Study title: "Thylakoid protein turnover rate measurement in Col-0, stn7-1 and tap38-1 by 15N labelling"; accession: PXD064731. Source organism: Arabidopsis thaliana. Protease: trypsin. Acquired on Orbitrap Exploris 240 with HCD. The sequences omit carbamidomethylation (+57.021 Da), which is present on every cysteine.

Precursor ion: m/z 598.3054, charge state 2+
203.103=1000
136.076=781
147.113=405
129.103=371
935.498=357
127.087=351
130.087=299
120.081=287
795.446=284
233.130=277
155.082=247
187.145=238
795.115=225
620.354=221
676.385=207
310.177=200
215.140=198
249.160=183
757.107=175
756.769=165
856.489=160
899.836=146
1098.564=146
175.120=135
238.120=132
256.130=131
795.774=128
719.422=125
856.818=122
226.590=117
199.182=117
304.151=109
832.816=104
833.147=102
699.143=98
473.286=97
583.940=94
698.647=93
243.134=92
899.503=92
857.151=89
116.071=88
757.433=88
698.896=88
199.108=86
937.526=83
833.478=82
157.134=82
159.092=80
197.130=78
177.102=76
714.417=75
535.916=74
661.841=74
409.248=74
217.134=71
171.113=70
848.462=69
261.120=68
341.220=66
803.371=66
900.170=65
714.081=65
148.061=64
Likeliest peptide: PYSEVFGIQR 45% or PYSEVFGLQR 45%
I/L variants: identical fragment masses.
Neutral mass: 1194.596 Da
Peaks accounted for, taking the likeliest candidate:
175.120 y1
473.286 y4
620.354 y5
719.422 y6
848.462 y7
935.498 y8
1098.564 y9
233.130 a2
120.081 imm(F)
136.076 imm(Y)